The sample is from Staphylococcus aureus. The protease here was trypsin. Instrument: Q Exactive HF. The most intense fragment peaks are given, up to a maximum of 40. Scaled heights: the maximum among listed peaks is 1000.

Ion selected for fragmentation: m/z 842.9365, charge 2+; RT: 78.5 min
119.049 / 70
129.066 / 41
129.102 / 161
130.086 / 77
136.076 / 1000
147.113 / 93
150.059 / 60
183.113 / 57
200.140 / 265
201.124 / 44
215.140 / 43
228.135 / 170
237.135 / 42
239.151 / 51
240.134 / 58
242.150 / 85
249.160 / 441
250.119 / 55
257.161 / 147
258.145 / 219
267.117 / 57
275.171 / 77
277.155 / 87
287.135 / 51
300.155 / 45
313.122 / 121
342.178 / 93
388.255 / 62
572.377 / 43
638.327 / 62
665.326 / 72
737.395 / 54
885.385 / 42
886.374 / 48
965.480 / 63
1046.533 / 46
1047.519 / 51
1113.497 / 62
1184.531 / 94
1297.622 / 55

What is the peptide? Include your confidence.
NINYQHDLDALIQK
Confidence: 99%

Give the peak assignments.
y1-H2O: 129.10
y1-NH3: 130.09
imm(Y): 136.08
y1: 147.11
a2: 200.14
b2: 228.14
internal IQ: 242.15
y2-H2O: 257.16
y2-NH3: 258.15
y2: 275.17
internal LDA: 300.16
b3: 342.18
y3: 388.26
y5: 572.38
b7: 885.39
b9: 1113.50
b10: 1184.53
b11: 1297.62

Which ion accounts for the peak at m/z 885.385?
The m/z 885.385 peak is b7, meaning the first 7 residues (NINYQHD), charge 1+.

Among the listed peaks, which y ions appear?
y1, y2, y3 and y5.

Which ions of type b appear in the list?
b2, b3, b7, b9, b10 and b11.

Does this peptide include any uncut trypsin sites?
Count: 0.